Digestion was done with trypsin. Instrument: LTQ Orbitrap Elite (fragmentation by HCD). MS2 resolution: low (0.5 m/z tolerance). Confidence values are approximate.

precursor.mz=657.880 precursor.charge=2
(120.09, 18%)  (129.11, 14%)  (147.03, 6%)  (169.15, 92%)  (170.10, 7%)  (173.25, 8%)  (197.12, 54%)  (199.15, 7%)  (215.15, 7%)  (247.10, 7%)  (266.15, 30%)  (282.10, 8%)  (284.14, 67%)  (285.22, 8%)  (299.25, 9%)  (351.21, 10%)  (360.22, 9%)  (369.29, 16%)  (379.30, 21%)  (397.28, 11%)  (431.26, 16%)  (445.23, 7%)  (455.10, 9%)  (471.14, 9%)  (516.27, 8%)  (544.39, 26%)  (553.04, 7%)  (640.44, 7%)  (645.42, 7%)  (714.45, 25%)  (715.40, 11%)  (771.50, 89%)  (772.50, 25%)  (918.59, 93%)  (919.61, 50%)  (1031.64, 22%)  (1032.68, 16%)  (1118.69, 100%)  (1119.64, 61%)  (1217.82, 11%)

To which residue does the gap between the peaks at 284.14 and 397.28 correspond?
The residue matching the gap of 113.14 is leucine or isoleucine (L/I), residue mass 113.08.

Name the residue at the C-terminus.
Arginine, written R.

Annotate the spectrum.
y3 360.22
y4 431.26
y7 714.45
y8 771.50
y9 918.59
y10 1031.64
y11 1118.69
y12 1217.82
b2 197.12
b3 284.14
b4 397.28
b3-H2O 266.15
b4-H2O 379.30
a2 169.15
a4 369.29
y5 or b5 544.39
immonium F 120.09
y7 iso1 715.40
y8 iso1 772.50
y9 iso1 919.61
y10 iso1 1032.68
y11 iso1 1119.64

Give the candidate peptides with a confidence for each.
- PVSIFGGIIAANR 99%

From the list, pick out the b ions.
b2, b3 and b4.